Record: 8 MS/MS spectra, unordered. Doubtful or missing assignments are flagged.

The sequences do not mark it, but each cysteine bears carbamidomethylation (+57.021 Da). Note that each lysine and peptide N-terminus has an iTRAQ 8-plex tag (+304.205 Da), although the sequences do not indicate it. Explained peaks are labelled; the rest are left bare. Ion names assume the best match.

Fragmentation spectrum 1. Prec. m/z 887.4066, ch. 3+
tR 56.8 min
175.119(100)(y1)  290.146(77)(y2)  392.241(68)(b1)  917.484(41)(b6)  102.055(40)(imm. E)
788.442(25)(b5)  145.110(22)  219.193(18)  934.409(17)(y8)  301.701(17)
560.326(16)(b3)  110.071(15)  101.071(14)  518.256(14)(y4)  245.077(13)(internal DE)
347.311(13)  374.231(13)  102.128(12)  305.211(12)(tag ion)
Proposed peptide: SPAIDELT(ph)LDSAEETADLDDR
Confidence: low, 45%
Next best: SPAIDELTLDS(ph)AEETADLDDR, low, 40%

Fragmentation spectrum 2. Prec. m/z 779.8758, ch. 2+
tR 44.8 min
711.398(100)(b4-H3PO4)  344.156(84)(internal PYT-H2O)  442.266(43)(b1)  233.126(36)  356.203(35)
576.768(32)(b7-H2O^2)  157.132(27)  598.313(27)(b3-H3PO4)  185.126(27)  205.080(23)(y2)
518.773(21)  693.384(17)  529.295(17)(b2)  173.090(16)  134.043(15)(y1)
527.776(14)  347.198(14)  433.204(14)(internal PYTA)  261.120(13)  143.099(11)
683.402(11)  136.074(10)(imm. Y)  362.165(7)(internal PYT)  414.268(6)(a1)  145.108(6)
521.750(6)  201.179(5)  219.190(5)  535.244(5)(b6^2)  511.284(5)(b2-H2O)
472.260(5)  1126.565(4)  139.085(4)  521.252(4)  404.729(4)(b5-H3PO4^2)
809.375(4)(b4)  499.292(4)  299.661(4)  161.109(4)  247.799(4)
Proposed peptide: HSS(ph)LPYTAIAD
Confidence: fairly high, 90%
Next best: HS(ph)SLPYTAIAD, very low, 10%
Order not fixed by the main ion series: S3-L4, P5-Y6, T7-I9

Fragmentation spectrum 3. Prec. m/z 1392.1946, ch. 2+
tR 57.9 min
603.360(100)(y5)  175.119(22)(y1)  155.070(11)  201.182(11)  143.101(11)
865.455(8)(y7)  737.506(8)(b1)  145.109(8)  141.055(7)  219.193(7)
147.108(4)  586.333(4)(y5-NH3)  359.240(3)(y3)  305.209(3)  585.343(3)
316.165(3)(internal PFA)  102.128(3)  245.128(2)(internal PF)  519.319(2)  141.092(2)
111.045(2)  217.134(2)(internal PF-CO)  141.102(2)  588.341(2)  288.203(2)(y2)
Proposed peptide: KS(ph)DTEQALAGNDFDPFALR
Confidence: low, 50%
Next best: KSDT(ph)EQALAGNDFDPFALR, low, 40%

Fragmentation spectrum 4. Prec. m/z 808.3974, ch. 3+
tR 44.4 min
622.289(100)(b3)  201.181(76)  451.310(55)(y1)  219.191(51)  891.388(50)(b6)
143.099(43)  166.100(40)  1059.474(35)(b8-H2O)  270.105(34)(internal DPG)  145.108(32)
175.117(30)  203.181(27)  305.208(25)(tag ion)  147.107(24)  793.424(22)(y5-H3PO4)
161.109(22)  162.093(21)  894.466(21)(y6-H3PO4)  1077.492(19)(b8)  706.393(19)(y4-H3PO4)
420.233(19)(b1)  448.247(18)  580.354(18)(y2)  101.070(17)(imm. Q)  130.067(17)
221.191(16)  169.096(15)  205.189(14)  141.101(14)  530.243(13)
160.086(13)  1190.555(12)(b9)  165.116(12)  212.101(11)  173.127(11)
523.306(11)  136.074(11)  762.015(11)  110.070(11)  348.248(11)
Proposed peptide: DSDPGDVSLLQTSGS(ph)EK
Confidence: low, 60%
Next best: DSDPGDVSLLQT(ph)SGSEK, very low, 35%

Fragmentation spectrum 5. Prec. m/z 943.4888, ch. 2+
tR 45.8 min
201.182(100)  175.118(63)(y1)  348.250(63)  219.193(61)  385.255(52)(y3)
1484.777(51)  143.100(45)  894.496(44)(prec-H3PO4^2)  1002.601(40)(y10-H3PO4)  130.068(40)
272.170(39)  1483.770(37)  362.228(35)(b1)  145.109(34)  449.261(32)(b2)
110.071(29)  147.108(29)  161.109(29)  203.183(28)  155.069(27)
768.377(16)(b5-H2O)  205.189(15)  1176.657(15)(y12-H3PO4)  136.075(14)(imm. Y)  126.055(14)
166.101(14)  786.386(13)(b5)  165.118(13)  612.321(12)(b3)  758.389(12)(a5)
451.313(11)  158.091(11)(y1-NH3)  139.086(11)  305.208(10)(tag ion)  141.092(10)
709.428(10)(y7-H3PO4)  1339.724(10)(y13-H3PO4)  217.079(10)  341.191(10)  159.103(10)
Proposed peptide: GSYSSPPVGVVS(ph)PIR
Confidence: high, 99%
Order not fixed by the main ion series: P6-S12, P13-I14

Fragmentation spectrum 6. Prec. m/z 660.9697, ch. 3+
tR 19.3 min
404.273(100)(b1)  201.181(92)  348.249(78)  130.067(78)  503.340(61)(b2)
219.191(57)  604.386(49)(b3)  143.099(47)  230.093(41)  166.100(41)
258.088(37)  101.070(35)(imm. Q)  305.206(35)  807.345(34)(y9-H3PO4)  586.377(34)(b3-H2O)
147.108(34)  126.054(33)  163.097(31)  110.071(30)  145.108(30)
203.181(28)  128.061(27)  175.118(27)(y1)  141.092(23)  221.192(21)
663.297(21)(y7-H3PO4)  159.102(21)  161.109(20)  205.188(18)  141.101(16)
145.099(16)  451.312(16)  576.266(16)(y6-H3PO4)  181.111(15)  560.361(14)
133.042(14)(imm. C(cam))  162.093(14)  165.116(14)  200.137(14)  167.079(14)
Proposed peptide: VVTPCSQGSSGSS(ph)TSR
Confidence: very low, 25%
Next best: VVTPCSQGSSGSSTS(ph)R, very low, 25%; VVTPCSQGSSGS(ph)STSR, very low, 20%; VVTPCSQGSSGSST(ph)SR, very low, 10%

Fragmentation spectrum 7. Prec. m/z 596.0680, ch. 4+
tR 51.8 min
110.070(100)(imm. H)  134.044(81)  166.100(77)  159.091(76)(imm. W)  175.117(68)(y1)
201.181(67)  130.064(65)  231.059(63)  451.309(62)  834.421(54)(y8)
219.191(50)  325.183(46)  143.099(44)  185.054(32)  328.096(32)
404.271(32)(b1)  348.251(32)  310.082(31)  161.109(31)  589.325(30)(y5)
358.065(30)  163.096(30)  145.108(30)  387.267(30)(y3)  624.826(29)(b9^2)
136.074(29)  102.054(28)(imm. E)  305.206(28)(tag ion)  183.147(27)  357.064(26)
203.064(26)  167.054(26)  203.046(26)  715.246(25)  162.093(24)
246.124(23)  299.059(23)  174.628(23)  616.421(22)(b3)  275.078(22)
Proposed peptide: VVLHHGEGDWLGSTSDVIR
Confidence: fairly high, 90%
Order not fixed by the main ion series: V2-L3, H4-D9, W10-L11, G12-T14, S15-D16, V17-I18

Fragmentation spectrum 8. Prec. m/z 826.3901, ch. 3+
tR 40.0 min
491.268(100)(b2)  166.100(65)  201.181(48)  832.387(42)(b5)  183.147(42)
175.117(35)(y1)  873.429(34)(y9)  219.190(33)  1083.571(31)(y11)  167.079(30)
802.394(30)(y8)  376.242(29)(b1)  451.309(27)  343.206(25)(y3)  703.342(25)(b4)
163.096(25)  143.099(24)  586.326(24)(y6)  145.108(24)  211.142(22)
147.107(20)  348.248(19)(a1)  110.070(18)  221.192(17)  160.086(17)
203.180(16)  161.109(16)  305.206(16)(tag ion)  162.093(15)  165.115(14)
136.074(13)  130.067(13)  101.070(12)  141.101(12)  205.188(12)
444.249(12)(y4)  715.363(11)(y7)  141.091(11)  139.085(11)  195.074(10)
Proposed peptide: ADPDEPS(ph)PSNPLASEAATPAR
Confidence: fairly high, 85%
Next best: ADPDEPSPS(ph)NPLASEAATPAR, very low, 10%
Order not fixed by the main ion series: P3-D4, P6-N10, P11-L12, P19-A20

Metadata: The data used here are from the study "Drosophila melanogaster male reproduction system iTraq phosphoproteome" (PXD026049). The sample material stems from Drosophila melanogaster. The study asks how Wolbachia (wMel) infection changes the phosphoproteome of the male reproductive system of Drosophila melanogaster, in relation to spermatogenesis. Male reproductive systems from Wolbachia-infected flies and uninfected (Wolbachia-free) flies were compared in three biological replicates each using iTRAQ labelling and phosphopeptide enrichment. Sample conditions: material: male reproductive system (testis, accessory gland, ejaculatory duct, ejaculatory bulb); extract: TiO2 phosphopeptide enrichment; mixed conditions: Wolbachia wMel-infected and uninfected males, 3 replicates each. Enzyme: trypsin. Instrument: Q Exactive HF; fragmentation: HCD.